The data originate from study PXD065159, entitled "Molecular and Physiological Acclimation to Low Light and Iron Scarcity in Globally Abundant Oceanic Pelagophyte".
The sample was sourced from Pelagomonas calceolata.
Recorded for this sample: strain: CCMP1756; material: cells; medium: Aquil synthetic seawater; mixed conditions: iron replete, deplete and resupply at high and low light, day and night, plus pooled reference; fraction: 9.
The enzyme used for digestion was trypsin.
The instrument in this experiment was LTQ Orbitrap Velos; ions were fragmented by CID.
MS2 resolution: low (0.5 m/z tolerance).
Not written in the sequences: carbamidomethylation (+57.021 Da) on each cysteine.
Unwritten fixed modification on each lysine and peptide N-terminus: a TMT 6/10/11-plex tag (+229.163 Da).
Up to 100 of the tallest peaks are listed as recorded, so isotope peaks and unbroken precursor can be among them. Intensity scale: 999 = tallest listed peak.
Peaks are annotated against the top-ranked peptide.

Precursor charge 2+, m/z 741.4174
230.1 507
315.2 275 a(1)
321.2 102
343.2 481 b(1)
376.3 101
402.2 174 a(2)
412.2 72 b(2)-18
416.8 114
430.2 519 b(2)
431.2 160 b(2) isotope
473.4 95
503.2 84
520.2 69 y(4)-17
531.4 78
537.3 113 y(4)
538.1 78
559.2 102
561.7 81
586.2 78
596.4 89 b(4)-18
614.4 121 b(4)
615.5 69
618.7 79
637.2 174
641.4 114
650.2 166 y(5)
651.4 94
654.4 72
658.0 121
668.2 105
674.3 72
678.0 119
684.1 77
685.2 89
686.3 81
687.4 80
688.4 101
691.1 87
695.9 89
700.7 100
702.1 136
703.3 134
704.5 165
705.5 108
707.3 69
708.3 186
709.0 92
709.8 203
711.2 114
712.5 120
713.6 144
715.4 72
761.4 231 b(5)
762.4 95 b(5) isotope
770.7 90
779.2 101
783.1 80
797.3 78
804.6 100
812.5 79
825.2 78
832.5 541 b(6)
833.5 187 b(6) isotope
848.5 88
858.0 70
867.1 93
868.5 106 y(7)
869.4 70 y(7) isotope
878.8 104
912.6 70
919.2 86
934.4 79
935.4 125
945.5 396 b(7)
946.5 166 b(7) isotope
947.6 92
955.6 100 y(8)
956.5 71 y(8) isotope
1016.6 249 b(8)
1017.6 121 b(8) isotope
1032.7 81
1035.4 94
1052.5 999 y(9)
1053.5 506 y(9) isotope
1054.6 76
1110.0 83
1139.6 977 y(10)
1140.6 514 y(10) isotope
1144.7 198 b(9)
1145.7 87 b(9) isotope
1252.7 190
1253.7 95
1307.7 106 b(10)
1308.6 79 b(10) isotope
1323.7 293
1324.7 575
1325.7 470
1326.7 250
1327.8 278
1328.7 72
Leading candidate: LSPSFALAQYR - confident, 99%
Monoisotopic mass: 1480.8241 Da
Error: -2.6 ppm
Matched intensity: 48%
Bond coverage: 10 of 10